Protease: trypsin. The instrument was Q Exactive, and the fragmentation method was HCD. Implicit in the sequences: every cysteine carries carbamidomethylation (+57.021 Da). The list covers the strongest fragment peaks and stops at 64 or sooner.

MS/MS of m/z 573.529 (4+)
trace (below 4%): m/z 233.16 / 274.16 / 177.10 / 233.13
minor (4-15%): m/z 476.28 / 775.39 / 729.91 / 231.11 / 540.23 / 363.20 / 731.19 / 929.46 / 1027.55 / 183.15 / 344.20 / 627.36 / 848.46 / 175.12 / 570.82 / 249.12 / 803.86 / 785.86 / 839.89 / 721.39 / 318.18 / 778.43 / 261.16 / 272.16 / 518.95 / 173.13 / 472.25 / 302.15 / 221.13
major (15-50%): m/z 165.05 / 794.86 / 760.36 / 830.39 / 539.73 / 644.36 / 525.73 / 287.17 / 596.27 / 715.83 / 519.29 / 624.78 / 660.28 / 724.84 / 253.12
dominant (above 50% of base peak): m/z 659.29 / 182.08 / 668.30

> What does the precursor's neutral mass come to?
Multiplying (m/z − 1.00728) by 4 gives a neutral mass of 2290.087 Da.

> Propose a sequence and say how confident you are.
1) M(+15.99)THHHPTGYLGSLASALFTAY - 98%

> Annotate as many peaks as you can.
| m/z | ion |
|---|---|
| 182.08 | y1 |
| 221.13 | internal-FT-CO |
| 231.11 | internal-FT-H2O |
| 233.16 | internal-LF-CO |
| 249.12 | internal-FT |
| 253.12 | y2 |
| 261.16 | internal-LF |
| 272.16 | internal-SLA |
| 539.73 | b9²⁺ |
| 596.27 | b10²⁺ |
| 624.78 | b11²⁺ |
| 659.29 | b12-H2O²⁺ |
| 660.28 | b5 |
| 668.30 | b12²⁺ |
| 715.83 | b13-H2O²⁺ |
| 724.84 | b13²⁺ |
| 760.36 | b14²⁺ |
| 794.86 | b15-H2O²⁺ |
| 803.86 | b15²⁺ |
| 830.39 | b16-H2O²⁺ |

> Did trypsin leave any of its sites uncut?
It has none.

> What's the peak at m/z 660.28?
You are looking at b5 at m/z 660.28, which corresponds to the first 5 residues (MTHHH), charge 1+.